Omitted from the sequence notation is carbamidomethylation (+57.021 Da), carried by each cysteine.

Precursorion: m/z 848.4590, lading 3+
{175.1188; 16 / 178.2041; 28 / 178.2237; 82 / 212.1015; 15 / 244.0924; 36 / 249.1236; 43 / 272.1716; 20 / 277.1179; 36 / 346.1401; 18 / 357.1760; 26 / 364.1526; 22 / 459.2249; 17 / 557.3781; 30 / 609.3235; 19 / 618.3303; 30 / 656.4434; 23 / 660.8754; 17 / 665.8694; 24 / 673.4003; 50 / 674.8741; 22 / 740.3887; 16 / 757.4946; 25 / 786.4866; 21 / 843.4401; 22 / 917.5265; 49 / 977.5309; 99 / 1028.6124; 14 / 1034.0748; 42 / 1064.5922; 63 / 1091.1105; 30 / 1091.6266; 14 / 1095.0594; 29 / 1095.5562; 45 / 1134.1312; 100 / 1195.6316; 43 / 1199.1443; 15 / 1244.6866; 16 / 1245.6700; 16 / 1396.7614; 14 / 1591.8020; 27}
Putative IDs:
1) FESILPRPHASIMFCTVGVLLR (0.99)
PTMs: only the fixed ones; Theoretical neutral mass: 2542.3552 Da; Intensity explained: 58%; Species: Homo sapiens; Observed mass: 2542.355 Da; Residues the ladder does not order: F1-E2, P6-S11, G18-L21
Labelled peaks: y1 = 175.1188, y5 = 557.3781, y6 = 656.4434, y7 = 757.4946, y8 = 917.5265, y9 = 1064.5922, y10 = 1195.6316, y17^2+ = 977.5309, y18^2+ = 1034.0748, y20^2+ = 1134.1312, b2 = 277.1179, b3 = 364.1526, b11^2+ = 618.3303, b12^2+ = 674.8741, b13^2+ = 740.3887, b3-18 = 346.1401, b4-18 = 459.2249, b11-18^2+ = 609.3235, b12-18^2+ = 665.8694, a2 = 249.1236

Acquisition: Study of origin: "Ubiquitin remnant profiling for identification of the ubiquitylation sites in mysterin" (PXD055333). The sample derives from Homo sapiens. Sample conditions: strain: HEK293T; material: cells; genotype: mysterin RING finger mutant (H4014N) overexpression; extract: K-ε-GG ubiquitin remnant peptide enrichment. The digest was prepared with trypsin. Run on Orbitrap Fusion Lumos, fragmented with HCD.